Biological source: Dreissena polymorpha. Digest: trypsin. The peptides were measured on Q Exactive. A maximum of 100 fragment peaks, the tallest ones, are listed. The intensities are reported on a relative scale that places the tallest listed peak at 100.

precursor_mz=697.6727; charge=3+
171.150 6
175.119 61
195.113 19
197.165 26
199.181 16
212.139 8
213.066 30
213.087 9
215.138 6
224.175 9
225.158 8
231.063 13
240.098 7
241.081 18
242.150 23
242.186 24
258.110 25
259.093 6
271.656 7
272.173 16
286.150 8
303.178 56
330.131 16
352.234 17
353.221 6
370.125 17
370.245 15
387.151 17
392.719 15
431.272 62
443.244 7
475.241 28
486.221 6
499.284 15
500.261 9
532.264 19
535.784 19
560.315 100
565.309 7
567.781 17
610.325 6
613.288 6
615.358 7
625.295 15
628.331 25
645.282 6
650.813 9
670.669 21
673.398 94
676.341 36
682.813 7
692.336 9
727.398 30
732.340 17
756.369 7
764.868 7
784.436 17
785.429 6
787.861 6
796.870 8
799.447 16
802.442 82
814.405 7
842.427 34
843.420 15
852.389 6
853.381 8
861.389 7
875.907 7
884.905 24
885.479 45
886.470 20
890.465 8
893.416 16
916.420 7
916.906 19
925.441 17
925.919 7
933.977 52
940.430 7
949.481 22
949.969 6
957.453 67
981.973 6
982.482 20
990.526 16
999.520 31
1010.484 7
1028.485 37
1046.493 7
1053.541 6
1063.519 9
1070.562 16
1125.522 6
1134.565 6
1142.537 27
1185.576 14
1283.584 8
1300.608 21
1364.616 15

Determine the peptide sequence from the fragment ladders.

Since the precursor at m/z 697.6727 has charge 3+, its neutral mass is 2089.996 Da.

Reading from the C-terminal end, the y series starts at water plus a proton (19.018):
y1 175.119: +156.101 = R
y2 303.178: +128.059 = Q
y3 431.272: +128.094 = K
y4 560.315: +129.043 = E
y5 673.398: +113.083 = L/I
y6 802.442: +129.044 = E
y7 949.481: +147.039 = M(+15.99)
y8 1063.519: +114.038 = N
y9 1134.565: +71.046 = A
y11 1364.616: +230.051 = maybe D + D
Gap from the last y ion to MH+: 726.39 = a stretch that the mass alone does not identify

Start at 1.007 (a proton) and follow the b series from the N-terminus:
b2 242.186: +241.179 = maybe K + L/I; order not shown
b3 370.245: +128.059 = Q
b4 499.284: +129.039 = E
b5 628.331: +129.047 = E
b6 727.398: +99.067 = V
b7 842.427: +115.029 = D
b8 957.453: +115.026 = D
b9 1028.485: +71.032 = A
b10 1142.537: +114.052 = N

These steps get as far as [gap 241.179]QEEVDDANM[Oxidation]ELEKQR, leaving the gaps open. L stands for leucine or isoleucine, which have the same mass.

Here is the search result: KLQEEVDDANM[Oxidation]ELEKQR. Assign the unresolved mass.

KL accounts for the 241.179 gap (calc. 241.179).
Calculated mass 2089.995 Da; observed 2089.996 Da.

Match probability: 0.99
Identified fragments:
  175.119 y1+
  303.178 y2+
  431.272 y3+
  560.315 y4+
  673.398 y5+
  802.442 y6+
  949.481 y7+
  475.241 y7++
  1063.519 y8+
  532.264 y8++
  1134.565 y9+
  567.781 y9++
  625.295 y10++
  1364.616 y11+
  682.813 y11++
  732.340 y12++
  796.870 y13++
  861.389 y14++
  242.186 b2+
  370.245 b3+
  499.284 b4+
  628.331 b5+
  727.398 b6+
  842.427 b7+
  957.453 b8+
  1028.485 b9+
  1142.537 b10+
  645.282 b11++
  286.150 y2-NH3+
  271.656 y4-H2O++
  784.436 y6-H2O+
  392.719 y6-H2O++
  885.479 y7-CH4SO+
  443.244 y7-CH4SO++
  999.520 y8-CH4SO+
  1046.493 y8-NH3+
  500.261 y8-CH4SO++
  1070.562 y9-CH4SO+
  535.784 y9-CH4SO++
  1300.608 y11-CH4SO+
  650.813 y11-CH4SO++
  764.868 y13-CH4SO++
  787.861 y13-H2O++
  852.389 y14-H2O++
  916.420 y15-H2O++
  916.906 y15-NH3++
  224.175 b2-H2O+
  225.158 b2-NH3+
  352.234 b3-H2O+
  353.221 b3-NH3+
  610.325 b5-H2O+
  940.430 b8-NH3+
  1010.484 b9-H2O+
  676.341 precursor-CH4SO+++
  231.063 DD internal
  240.098 QE-H2O internal
  241.081 EE-H2O internal
  242.150 LQ internal
  258.110 QE internal
  259.093 EE internal
  330.131 VDD internal
  387.151 QEE internal
  486.221 QEEV internal